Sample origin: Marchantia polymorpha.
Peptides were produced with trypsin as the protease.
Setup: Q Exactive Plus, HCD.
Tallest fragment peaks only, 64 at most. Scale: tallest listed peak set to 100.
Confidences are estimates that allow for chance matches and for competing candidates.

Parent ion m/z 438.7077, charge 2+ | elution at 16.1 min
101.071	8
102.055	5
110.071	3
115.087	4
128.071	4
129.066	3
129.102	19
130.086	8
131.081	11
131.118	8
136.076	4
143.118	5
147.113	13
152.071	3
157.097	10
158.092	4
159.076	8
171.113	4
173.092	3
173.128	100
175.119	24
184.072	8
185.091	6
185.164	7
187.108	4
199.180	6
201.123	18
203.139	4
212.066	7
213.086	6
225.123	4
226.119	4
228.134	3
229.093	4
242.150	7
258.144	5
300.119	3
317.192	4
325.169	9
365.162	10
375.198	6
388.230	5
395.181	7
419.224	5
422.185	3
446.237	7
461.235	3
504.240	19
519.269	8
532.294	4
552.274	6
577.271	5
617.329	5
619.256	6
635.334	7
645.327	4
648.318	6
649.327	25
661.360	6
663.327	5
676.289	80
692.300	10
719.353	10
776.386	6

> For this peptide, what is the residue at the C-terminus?
The residue is arginine (R).

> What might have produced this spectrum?
SLGDEAER [secure]

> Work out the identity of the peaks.
- 173.13: a2
- 676.29: y6
- 175.12: y1
- 504.24: y4
- 201.12: b2
- 375.20: y3
- 102.06: imm. E
- 143.12: int. LG-CO
- 258.14: b3
- 171.11: int. LG
- 158.09: y1-NH3

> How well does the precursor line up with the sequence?
The expected m/z is 438.7065, making the error +2.7 ppm.